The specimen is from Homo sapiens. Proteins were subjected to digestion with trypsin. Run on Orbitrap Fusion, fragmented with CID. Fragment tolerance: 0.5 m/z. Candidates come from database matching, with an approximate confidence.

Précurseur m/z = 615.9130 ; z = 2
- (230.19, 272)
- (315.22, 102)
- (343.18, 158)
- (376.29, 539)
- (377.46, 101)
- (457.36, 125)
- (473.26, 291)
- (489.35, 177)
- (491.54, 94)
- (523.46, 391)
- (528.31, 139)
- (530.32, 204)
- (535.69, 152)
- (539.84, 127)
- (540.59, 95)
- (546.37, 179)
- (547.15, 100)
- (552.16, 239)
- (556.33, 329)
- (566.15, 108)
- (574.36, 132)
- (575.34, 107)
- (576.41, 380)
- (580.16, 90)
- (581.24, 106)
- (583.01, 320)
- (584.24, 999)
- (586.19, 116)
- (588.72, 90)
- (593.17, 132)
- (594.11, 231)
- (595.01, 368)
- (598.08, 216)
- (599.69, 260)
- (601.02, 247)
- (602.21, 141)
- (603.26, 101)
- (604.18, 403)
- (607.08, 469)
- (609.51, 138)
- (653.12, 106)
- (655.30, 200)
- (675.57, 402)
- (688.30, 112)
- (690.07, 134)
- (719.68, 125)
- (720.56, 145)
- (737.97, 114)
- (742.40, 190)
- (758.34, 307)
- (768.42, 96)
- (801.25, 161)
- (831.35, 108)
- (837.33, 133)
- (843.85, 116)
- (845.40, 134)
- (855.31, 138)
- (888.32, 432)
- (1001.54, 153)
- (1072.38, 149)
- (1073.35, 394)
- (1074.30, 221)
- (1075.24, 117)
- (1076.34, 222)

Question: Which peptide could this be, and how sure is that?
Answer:
1) (+229.16)-LGGVVSIK(+229.16)	99%

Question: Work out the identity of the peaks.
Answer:
m/z 376.29: y1
m/z 489.35: y2
m/z 576.41: y3
m/z 675.57: y4
m/z 831.35: y6
m/z 888.32: y7
m/z 343.18: b1
m/z 457.36: b3
m/z 556.33: b4
m/z 655.30: b5
m/z 742.40: b6
m/z 315.22: a1
m/z 607.08: precursor-18^2+
m/z 377.46: y1 M+1

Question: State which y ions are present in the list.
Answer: y1, y2, y3, y4, y6 and y7.

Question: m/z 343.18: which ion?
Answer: m/z 343.18 is assigned as b1, that is, the first residue (L), charge 1+.